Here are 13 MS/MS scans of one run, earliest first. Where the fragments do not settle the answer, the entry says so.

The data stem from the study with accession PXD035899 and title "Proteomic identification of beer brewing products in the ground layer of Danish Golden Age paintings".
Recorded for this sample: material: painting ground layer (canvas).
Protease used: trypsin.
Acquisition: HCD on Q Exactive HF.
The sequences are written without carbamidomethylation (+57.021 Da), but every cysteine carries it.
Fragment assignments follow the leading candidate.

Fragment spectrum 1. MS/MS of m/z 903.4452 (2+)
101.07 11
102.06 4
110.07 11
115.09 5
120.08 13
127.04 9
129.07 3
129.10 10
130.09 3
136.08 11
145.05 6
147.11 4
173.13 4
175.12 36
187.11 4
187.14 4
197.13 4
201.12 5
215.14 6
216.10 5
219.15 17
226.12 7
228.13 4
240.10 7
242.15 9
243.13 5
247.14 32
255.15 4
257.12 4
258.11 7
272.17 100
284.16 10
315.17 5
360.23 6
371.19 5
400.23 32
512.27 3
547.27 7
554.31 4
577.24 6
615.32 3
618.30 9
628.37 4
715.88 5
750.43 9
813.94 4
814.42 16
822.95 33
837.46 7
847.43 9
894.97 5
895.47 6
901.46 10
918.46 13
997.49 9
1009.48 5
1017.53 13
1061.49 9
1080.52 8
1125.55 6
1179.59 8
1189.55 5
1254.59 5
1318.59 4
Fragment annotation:
101.07,imm(Q)
120.08,imm(F)
175.12,y1
219.15,a2
247.14,b2
284.16,int. SPV
360.23,b3
371.19,int. LQQ[Deamidated]
400.23,y3
547.27,y4
554.31,y5-CH4SO
618.30,y5
750.43,y7-CH4SO
814.42,y7
837.46,y8-CH4SO
901.46,y8
997.49,y9-CH4SO
1061.49,y9
1125.55,y10-CH4SO
1189.55,y10
1254.59,y11-CH4SO
1318.59,y11
Possible identities:
#1 VFLQQ[Deamidated]QCSPVAM[Oxidation]PQR (80%)
#2 VFLQ[Deamidated]QQCSPVAM[Oxidation]PQR (10%)
Precursor neutral mass: 1804.876 Da

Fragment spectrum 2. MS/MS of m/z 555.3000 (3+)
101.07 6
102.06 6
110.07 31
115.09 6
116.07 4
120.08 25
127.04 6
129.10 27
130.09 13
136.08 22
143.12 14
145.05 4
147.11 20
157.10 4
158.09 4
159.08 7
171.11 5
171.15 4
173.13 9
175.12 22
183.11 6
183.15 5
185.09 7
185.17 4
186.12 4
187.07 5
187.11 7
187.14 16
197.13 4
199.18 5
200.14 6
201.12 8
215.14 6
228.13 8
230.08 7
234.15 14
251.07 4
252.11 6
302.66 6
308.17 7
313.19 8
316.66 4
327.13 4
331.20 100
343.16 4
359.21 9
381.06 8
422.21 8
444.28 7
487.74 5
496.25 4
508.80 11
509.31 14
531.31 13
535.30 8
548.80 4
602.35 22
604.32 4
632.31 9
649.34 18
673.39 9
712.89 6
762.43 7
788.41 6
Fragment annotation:
110.07,imm(H)
129.10,y1-H2O
130.09,y1-NH3
143.12,a2
147.11,y1
157.10,y3-H2O(2+)
159.08,int. AS
171.11,b2
173.13,int. SI-CO
183.11,int. SI-H2O
185.09,int. PS
187.07,int. N[Deamidated]A
200.14,int. NL-CO
201.12,int. SI
228.13,int. NL
230.08,int. NN[Deamidated]
234.15,y2
252.11,int. HN
308.17,b3
313.19,y3-H2O
316.66,b6-NH3(2+)
331.20,y3
343.16,int. LNN[Deamidated]
422.21,b4
444.28,y4
487.74,b9-NH3(2+)
496.25,b9(2+)
531.31,y5
535.30,b5
602.35,y6
632.31,b6-NH3
649.34,b6
673.39,y7
762.43,b7
788.41,y8
Possible identities:
#1 GIHNLNLNN[Deamidated]AASIPSK (95%)
#2 GIHNLNLN[Deamidated]NAASIPSK (5%)
The site of the modification is ambiguous.
PTMs: deamidation on N9
Elemental formula: C71H118N22O24
Taxon: Hordeum vulgare
Precursor neutral mass: 1662.878 Da

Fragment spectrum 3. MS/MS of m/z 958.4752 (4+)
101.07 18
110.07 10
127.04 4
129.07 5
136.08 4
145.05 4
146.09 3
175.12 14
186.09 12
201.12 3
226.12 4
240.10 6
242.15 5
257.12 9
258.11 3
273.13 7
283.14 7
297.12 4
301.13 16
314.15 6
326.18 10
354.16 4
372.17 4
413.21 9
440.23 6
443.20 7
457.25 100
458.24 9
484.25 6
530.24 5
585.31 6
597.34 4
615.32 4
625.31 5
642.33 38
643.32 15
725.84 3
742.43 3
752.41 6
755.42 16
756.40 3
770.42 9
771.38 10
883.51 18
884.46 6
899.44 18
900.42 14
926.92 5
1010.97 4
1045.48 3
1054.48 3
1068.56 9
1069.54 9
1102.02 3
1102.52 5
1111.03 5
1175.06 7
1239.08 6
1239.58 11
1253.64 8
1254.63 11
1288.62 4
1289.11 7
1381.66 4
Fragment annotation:
101.07,imm(Q)
110.07,imm(H)
136.08,imm(Y)
175.12,y1
186.09,int. GQ
201.12,int. SL
226.12,int. QP
242.15,int. LQ
257.12,int. QQ
273.13,a2
283.14,int. QPG
301.13,b2
314.15,int. GQQ
354.16,b3-H2O
372.17,b3
413.21,int. QQVG
440.23,y4-NH3
443.20,b4
457.25,y4
530.24,b5
585.31,y5
615.32,a6
625.31,b6-H2O
642.33,y6
643.32,b6
755.42,y7
771.38,b7
899.44,b8
926.92,b17(2+)
1010.97,b19(2+)
1045.48,b20-H2O(2+)
1054.48,b20(2+)
1068.56,y10
1102.02,b21-H2O(2+)
1102.52,b21-NH3(2+)
1111.03,b21(2+)
1175.06,b22(2+)
1239.08,b23(2+)
1239.58,b12
1253.64,y12
1288.62,b24(2+)
1289.11,b24(2+) 13C
Possible identities:
#1 HYAASLQQPGQ[Deamidated]GQQGHYPASLQQVGQGQQIGQPGQR isolated at M+2 (50%)
#2 HYAASLQQ[Deamidated]PGQGQQGHYPASLQQVGQGQQIGQPGQR isolated at M+2 (15%)
#3 HYAASLQQPGQGQQ[Deamidated]GHYPASLQQVGQGQQIGQPGQR isolated at M+2 (10%)
#4 HYAASLQQPGQGQ[Deamidated]QGHYPASLQQVGQGQQIGQPGQR isolated at M+2 (10%)
Precursor neutral mass: 3829.872 Da (M+2 peak)

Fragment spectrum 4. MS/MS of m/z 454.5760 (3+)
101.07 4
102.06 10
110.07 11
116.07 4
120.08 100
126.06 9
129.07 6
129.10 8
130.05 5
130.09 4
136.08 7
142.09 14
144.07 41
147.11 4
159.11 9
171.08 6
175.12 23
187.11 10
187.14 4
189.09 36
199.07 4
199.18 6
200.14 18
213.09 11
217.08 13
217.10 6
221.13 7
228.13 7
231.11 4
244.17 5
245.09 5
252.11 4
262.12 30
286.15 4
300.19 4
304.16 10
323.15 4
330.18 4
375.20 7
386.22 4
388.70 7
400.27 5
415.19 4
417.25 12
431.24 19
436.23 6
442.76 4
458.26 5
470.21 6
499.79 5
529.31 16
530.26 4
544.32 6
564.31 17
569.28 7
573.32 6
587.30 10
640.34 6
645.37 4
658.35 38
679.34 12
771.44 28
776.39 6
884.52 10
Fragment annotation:
102.06,imm(E)
120.08,imm(F)
129.10,y1-H2O
130.09,y1-NH3
147.11,y1
189.09,a2
199.07,b2-H2O
200.14,int. NL-CO
217.08,b2
228.13,int. NL
244.17,y2
262.12,int. FN
286.15,int. Q[Deamidated]R
375.20,int. FNL
386.22,y6(2+)
400.27,y3
415.19,int. EQ[Deamidated]R
442.76,y7(2+)
499.79,y8(2+)
529.31,y4
564.31,y9-H2O(2+)
573.32,y9(2+)
640.34,y5-H2O
658.35,y5
771.44,y6
884.52,y7
Possible identities:
#1 DTFNLLEQ[Deamidated]RPK (99%)
PTMs: deamidation on Q8
Elemental formula: C60H96N16O20
Precursor neutral mass: 1360.706 Da

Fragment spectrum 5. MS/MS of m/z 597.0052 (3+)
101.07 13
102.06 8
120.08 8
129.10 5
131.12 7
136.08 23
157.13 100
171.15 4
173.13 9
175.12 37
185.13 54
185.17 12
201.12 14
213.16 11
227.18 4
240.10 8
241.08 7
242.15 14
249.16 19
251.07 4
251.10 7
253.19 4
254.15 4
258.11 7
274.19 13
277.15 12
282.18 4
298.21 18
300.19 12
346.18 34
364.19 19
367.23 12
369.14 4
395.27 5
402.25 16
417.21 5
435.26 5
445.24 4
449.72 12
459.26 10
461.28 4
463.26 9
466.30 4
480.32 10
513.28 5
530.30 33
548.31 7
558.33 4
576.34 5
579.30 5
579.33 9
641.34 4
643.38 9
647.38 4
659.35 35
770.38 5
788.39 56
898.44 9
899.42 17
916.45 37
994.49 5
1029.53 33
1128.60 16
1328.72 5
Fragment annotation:
101.07,imm(Q)
102.06,imm(E)
136.08,imm(Y)
157.13,a2
173.13,int. SI-CO
175.12,y1
185.13,b2
185.17,int. IV-CO
201.12,int. SI
213.16,int. IV
227.18,int. II
240.10,int. QE-H2O
242.15,int. LQ
249.16,int. IY-CO
251.10,int. YS
258.11,int. QE
274.19,y2
277.15,int. IY
282.18,int. SIV-H2O
298.21,b3
300.19,int. SIV
346.18,int. IYS-H2O
364.19,int. IYS
402.25,y3
449.72,y7-H2O(2+)
461.28,b4
463.26,int. YSIV
513.28,y4-NH3
530.30,y4
548.31,b5
643.38,b6-H2O
659.35,y5
770.38,y6-H2O
788.39,y6
898.44,y7-H2O
899.42,y7-NH3
916.45,y7
1029.53,y8
1128.60,y9
1328.72,y11
Possible identities:
#1 AIIYSIVLQEQ[Deamidated]QQVR (98%)
PTMs: deamidation on Q11
Elemental formula: C80H133N21O25
Precursor neutral mass: 1787.994 Da

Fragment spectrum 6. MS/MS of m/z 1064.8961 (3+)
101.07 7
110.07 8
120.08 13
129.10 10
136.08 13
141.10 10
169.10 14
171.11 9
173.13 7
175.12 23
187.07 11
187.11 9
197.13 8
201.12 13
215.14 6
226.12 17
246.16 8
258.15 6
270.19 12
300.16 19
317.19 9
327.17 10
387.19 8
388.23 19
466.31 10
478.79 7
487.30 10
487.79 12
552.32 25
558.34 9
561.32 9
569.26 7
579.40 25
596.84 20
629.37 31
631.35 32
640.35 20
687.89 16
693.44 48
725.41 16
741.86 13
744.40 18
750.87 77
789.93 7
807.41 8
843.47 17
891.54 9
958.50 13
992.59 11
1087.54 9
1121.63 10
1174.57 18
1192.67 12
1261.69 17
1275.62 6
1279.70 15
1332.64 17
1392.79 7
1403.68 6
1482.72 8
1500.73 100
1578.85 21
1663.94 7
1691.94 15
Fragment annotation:
141.10,int. PA-CO
169.10,int. PA
171.11,int. IG
173.13,int. SI-CO
175.12,y1
187.07,int. GE
197.13,int. PV
201.12,int. SI
226.12,int. PAG
246.16,y2
258.15,int. SIG
270.19,b2
300.16,int. PTT
317.19,y3
327.17,int. PAGT
387.19,int. SIGE
388.23,y4
466.31,b4
487.30,y5
487.79,b9-H2O(2+)
552.32,b10-H2O(2+)
558.34,y6
561.32,b10(2+)
579.40,b5
596.84,b11(2+)
629.37,y7
631.35,b12-H2O(2+)
640.35,b12(2+)
687.89,b13-H2O(2+)
693.44,b6
725.41,b14(2+)
741.86,y16-H2O(2+)
744.40,y8
750.87,y16(2+)
789.93,b15(2+)
807.41,y17(2+)
843.47,y9
891.54,b8
958.50,y10
992.59,b9
1087.54,y11
1121.63,b10
1174.57,y12
1192.67,b11
1261.69,b12-H2O
1275.62,y13
1279.70,b12
1332.64,y14
1392.79,b13
1403.68,y15
1482.72,y16-H2O
1500.73,y16
1578.85,b15
1663.94,a16
1691.94,b16
Possible identities:
#1 RLPVINPTTEASIGEIPAGTSEDVDAAVAAAR isolated at M+1 (99%)
PTMs: none
Elemental formula: C136H227N39O49
Precursor neutral mass: 3191.666 Da (M+1 peak)

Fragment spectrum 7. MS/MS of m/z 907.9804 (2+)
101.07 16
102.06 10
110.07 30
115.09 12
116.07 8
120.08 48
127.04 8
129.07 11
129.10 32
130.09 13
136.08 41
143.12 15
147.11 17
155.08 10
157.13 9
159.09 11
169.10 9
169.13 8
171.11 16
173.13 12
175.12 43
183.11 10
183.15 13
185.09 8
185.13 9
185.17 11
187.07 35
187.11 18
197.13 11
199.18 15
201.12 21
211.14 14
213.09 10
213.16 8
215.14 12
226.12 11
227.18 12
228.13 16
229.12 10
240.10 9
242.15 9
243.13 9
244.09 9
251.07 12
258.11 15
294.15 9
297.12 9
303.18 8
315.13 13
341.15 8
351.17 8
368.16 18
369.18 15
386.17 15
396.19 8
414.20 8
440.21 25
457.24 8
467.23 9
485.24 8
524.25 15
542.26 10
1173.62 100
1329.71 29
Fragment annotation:
101.07,a2
102.06,imm(E)
120.08,imm(F)
129.07,b2
159.09,imm(W)
175.12,y1
228.13,int. GAV
240.10,b3-H2O
244.09,int. GEG
258.11,b3
297.12,b4-H2O
303.18,y3
315.13,b4
368.16,b5-H2O
386.17,b5
457.24,a6
467.23,b6-H2O
485.24,b6
524.25,b7-H2O
542.26,b7
1173.62,y10
1329.71,y12
Possible identities:
#1 AGEGAVGVPLFQAQWGAR isolated at M+1 (99%)
PTMs: none
Elemental formula: C82H124N24O23
Precursor neutral mass: 1813.946 Da (M+1 peak)

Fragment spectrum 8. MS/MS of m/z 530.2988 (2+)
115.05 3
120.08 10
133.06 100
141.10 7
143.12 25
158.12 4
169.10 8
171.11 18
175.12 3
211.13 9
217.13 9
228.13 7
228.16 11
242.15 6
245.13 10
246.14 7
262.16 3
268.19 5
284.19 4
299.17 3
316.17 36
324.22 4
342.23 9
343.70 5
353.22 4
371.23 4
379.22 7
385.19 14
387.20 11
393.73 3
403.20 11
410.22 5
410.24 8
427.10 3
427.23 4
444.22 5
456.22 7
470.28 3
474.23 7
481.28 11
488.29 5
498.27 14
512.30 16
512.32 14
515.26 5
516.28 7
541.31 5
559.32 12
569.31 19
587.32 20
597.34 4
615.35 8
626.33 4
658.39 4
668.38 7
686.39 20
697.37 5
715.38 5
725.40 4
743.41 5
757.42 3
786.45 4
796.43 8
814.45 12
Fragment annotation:
115.05,y2-H2O
120.08,imm(F)
133.06,y2
141.10,a2
143.12,int. VA-CO
169.10,b2
171.11,int. VA
217.13,int. PF-CO
228.13,y3-H2O
242.15,int. AGI
245.13,int. PF
246.14,y3
299.17,int. AGIG
316.17,b3
371.23,int. ASIV
387.20,b4
403.20,int. PFAS
456.22,b5-H2O
474.23,b5
516.28,int. PFASI
559.32,a6
569.31,b6-H2O
587.32,b6
615.35,int. PFASIV
658.39,a7
668.38,b7-H2O
686.39,b7
757.42,b8
786.45,a9
796.43,b9-H2O
814.45,b9
Possible identities:
#1 APFASIVAGIGG (99%)
PTMs: none
Elemental formula: C49H78N12O14
Precursor neutral mass: 1058.583 Da

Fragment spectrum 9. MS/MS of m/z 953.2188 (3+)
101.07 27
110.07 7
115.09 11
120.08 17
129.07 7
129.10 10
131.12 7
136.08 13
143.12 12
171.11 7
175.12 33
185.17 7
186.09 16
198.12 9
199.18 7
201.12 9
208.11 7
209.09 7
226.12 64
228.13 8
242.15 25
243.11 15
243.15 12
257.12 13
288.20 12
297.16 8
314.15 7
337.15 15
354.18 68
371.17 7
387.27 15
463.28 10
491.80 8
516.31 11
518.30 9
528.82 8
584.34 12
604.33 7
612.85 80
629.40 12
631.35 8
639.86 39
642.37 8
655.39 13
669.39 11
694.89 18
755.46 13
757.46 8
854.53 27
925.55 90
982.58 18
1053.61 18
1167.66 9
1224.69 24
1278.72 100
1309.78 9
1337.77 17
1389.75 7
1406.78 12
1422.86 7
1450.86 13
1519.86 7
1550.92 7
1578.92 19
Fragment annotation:
101.07,imm(Q)
120.08,imm(F)
143.12,int. GI-CO
171.11,int. GI
175.12,y1
186.09,int. QG
198.12,int. QP-CO
226.12,int. QP
228.13,int. VQ
242.15,int. QL
243.11,int. GQG
257.12,int. QQ
288.20,y2
297.16,int. QPA
314.15,int. QGQ
354.18,int. QPQ
371.17,int. QGQG
387.27,y3
463.28,y8(2+)
491.80,b8(2+)
516.31,y4
518.30,y9-H2O(2+)
584.34,b10(2+)
604.33,b11-NH3(2+)
612.85,b11(2+)
629.40,y5
631.35,y11-NH3(2+)
639.86,y11(2+)
642.37,b5
669.39,b12(2+)
694.89,y12-H2O(2+)
755.46,b6
757.46,y6
854.53,b7
925.55,y8
982.58,b8
1053.61,y9
1167.66,b10
1224.69,b11
1278.72,y11
1309.78,a12
1337.77,b12
1389.75,y12-NH3
1406.78,y12
1422.86,a13
1450.86,b13
1519.86,y13
1550.92,a14
1578.92,b14
Possible identities:
#1 RPLFQLVQGQGIIQPQQPAQLEVIR isolated at M+1 (99%)
PTMs: none
Elemental formula: C129H214N38O35
Precursor neutral mass: 2856.635 Da (M+1 peak)

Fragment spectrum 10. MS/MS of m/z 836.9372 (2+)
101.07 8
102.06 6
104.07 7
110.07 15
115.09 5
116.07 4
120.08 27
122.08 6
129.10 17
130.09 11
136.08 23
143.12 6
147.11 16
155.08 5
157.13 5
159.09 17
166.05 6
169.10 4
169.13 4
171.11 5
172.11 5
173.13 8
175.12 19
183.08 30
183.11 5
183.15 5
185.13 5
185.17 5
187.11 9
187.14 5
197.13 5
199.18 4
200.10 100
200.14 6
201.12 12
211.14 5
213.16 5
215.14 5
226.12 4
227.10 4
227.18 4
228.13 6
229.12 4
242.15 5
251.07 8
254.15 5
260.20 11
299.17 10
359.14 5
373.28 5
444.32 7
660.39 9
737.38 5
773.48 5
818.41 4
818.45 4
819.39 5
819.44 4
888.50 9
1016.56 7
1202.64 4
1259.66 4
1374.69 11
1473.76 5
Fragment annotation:
101.07,imm(Q)
102.06,imm(E)
129.10,y1-H2O
130.09,y1-NH3
147.11,y1
157.13,int. AL-CO
159.09,imm(W)
172.11,a2
173.13,int. LS-CO
183.08,b2-NH3
183.11,int. LS-H2O
185.13,int. AL
199.18,int. LL-CO
200.10,b2
200.14,int. QV-CO
201.12,int. LS
227.18,int. LL
228.13,int. QV
229.12,int. DL
260.20,y2
299.17,b3
359.14,int. N[Deamidated]GW
373.28,y3
444.32,y4
660.39,y6
737.38,y13(2+)
773.48,y7
888.50,y8
1016.56,y9
1202.64,y10
1259.66,y11
1374.69,y12
1473.76,y13
Possible identities:
#1 AQVN[Deamidated]GWQDLSEALLK (90%)
PTMs: deamidation on N4
Elemental formula: C74H117N19O25
Precursor neutral mass: 1671.860 Da

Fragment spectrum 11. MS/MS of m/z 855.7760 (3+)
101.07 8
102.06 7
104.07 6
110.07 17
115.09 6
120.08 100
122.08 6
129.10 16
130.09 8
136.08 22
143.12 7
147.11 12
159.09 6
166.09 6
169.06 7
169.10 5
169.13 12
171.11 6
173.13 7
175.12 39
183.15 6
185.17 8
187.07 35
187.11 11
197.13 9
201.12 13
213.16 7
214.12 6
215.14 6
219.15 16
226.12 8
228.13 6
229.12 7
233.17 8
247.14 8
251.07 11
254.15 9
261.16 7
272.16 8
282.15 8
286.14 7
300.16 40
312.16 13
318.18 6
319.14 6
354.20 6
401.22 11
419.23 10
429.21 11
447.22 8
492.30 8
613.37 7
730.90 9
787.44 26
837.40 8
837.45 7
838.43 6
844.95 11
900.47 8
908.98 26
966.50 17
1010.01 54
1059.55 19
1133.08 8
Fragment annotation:
101.07,imm(Q)
102.06,a1
120.08,imm(F)
143.12,int. GL-CO
169.06,b2-H2O
169.10,int. VS-H2O
171.11,int. GL
175.12,y1
185.17,int. IV-CO
187.07,b2
187.11,int. VS
197.13,int. IT-H2O
201.12,int. DL-CO
213.16,int. IV
215.14,int. IT
219.15,int. FV-CO
229.12,int. DL
233.17,int. LF-CO
247.14,int. FV
261.16,int. LF
272.16,a3
282.15,b3-H2O
300.16,b3
318.18,int. GLF
419.23,a4
429.21,b4-H2O
447.22,b4
492.30,y8(2+)
613.37,y5
730.90,y12(2+)
787.44,y13(2+)
844.95,y14(2+)
900.47,y15-NH3(2+)
908.98,y15(2+)
966.50,y16(2+)
1010.01,y17(2+)
1059.55,y18(2+)
1133.08,y19(2+)
Possible identities:
#1 EGLFVSDQDLFTNDITRPIVER isolated at M+1 (99%)
PTMs: none
Elemental formula: C113H178N30O38
Precursor neutral mass: 2564.306 Da (M+1 peak)

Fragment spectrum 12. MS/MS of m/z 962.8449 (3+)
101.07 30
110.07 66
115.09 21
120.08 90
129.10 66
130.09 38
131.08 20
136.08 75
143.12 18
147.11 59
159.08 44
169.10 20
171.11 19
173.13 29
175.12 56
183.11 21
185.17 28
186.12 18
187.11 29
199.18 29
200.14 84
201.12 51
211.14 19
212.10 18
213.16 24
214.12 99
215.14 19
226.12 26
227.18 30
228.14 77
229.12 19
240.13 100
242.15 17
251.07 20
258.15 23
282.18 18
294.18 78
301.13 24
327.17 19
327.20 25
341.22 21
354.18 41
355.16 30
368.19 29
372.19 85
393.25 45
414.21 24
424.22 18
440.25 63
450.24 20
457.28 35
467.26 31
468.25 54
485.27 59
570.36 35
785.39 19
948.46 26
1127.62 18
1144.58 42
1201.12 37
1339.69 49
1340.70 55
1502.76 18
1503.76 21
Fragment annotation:
101.07,imm(Q)
110.07,imm(H)
120.08,imm(F)
129.10,y1-H2O
130.09,y1-NH3
131.08,a2
136.08,imm(Y)
147.11,y1
159.08,b2
173.13,int. TV-CO
183.11,int. TV-H2O
186.12,int. VN-CO
199.18,int. II-CO
200.14,int. NI-CO
201.12,int. TV
214.12,int. VN
227.18,int. II
228.14,int. NI
229.12,int. N[Deamidated]L
240.13,b3-H2O
258.15,b3
294.18,y2
301.13,int. HY
327.20,int. VNI
341.22,int. NII
354.18,b4-H2O
355.16,b4-NH3
372.19,b4
393.25,y3
414.21,int. YLH
440.25,y8(2+)
457.28,a5
467.26,b5-H2O
468.25,b5-NH3
485.27,b5
1127.62,y10
1144.58,y20(2+)
1201.12,y21(2+)
1339.69,y12
1340.70,y12 13C
1502.76,y13
1503.76,y13 13C
Possible identities:
#1 GTVNIISGN[Deamidated]LYLHYPDTFTGQTVVFK isolated at M+1 (65%)
#2 GTVNIISGNLYLHYPDTFTGQTVVFK isolated at M+2 (25%)
Either deamidation, or the instrument picked a heavier isotope.
Taxon: Saccharomyces cerevisiae
Precursor neutral mass: 2885.513 Da (M+1 peak)

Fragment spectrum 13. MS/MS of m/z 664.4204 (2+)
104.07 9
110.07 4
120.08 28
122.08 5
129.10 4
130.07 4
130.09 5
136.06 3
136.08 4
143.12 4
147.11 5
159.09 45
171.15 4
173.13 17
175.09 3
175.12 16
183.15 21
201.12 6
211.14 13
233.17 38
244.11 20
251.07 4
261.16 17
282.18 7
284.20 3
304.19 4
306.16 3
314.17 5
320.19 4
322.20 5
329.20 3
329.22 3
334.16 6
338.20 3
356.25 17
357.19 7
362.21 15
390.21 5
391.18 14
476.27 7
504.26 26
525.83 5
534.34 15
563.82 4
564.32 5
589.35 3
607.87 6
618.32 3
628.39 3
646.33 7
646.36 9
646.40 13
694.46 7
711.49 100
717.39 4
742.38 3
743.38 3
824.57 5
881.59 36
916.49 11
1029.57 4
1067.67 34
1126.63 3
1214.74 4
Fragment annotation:
120.08,imm(F)
159.09,imm(W)
175.12,y1
183.15,int. IP-CO
211.14,int. IP
233.17,a2
244.11,int. WG
261.16,b2
282.18,int. IPA
306.16,int. FW-CO
334.16,int. FW
356.25,y6(2+)
357.19,int. WGI
391.18,int. FWG
476.27,a4
504.26,b4
525.83,y9-NH3(2+)
534.34,y9(2+)
607.87,y10(2+)
694.46,y6-NH3
711.49,y6
824.57,y7
881.59,y8
1067.67,y9
1214.74,y10
Possible identities:
#1 IFWGIPALLK[Methyl]R (85%)
PTMs: methylation on K10
Elemental formula: C67H106N16O12
Precursor neutral mass: 1326.826 Da